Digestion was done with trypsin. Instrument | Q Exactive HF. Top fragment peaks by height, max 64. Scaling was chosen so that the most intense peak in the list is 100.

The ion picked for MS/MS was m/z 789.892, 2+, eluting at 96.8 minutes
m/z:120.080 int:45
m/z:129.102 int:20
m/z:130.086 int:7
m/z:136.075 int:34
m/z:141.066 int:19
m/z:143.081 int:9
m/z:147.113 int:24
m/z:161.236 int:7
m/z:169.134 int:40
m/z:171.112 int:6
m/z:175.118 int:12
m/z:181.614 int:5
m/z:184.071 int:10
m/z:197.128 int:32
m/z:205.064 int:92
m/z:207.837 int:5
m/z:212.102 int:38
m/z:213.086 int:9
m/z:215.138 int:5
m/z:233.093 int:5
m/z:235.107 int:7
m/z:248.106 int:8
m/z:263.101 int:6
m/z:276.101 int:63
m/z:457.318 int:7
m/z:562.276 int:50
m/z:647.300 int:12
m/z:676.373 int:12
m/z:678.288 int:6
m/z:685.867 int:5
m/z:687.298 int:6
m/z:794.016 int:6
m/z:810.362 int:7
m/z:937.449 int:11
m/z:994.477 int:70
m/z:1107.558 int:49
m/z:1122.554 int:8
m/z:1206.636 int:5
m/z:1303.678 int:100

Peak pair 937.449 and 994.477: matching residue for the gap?
The gap is 57.028, which matches glycine (G), residue mass 57.021.

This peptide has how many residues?
15 residues long.

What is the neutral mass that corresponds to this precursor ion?
The calculation (m/z − 1.00728) × 2 returns 1577.769 Da.

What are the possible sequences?
M[Oxidation]GAPVIGFIDC[Carbamidomethyl]GGIR - high, 99%

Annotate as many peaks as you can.
120.080 -> immonium F; 141.066 -> b2-CH4SO+; 169.134 -> int PV-CO; 171.112 -> int IG; 175.118 -> y1+; 197.128 -> int PV; 205.064 -> b2+; 212.102 -> b3-CH4SO+; 248.106 -> a3+; 276.101 -> b3+; 562.276 -> y5+; 937.449 -> y8+; 994.477 -> y9+; 1107.558 -> y10+; 1206.636 -> y11+; 1303.678 -> y12+

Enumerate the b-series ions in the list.
b2 and b3.

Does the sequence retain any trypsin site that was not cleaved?
None present.